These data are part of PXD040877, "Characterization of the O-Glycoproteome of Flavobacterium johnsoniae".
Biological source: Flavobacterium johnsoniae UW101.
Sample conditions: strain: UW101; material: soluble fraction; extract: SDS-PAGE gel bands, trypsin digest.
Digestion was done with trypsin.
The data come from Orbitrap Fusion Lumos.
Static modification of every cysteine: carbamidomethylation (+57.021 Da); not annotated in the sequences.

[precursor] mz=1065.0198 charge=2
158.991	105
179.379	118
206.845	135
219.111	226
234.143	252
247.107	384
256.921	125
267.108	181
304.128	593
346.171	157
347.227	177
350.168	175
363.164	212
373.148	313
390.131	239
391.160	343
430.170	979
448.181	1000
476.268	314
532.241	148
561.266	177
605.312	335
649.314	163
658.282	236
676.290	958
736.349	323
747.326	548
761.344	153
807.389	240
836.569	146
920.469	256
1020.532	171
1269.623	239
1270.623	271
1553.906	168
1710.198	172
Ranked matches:
#1 [Delta:H(2)C(2)]-YGGSGLDAISYVIAMEEISK (fairly confident)
Modified residues: an acetaldehyde adduct on the N-terminus
Calculated monoisotopic mass: 2128.0398 Da
Share of listed intensity explained: 82%
Bonds covered: 15 of 19
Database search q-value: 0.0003
Order not fixed by the main ion series: Y1-G2, S10-V12, S19-K20
Fragment assignments:
158.991	105 unassigned
179.379	118 unassigned
206.845	135 unassigned
219.111	226 a2
234.143	252 y2
247.107	384 b2
256.921	125 unassigned
267.108	181 unassigned
304.128	593 b3
346.171	157 unassigned
347.227	177 y3
350.168	175 internal-SYV
363.164	212 a4
373.148	313 b4-18
390.131	239 internal-MEE
391.160	343 b4
430.170	979 b5-18
448.181	1000 b5
476.268	314 y4
532.241	148 unassigned
561.266	177 b6
605.312	335 y5
649.314	163 unassigned
658.282	236 b7-18
676.290	958 b7
736.349	323 y6
747.326	548 b8
761.344	153 unassigned
807.389	240 y7
836.569	146 unassigned
920.469	256 y8
1020.532	171 unassigned
1269.623	239 y11
1270.623	271 y11 13C
1553.906	168 unassigned
1710.198	172 unassigned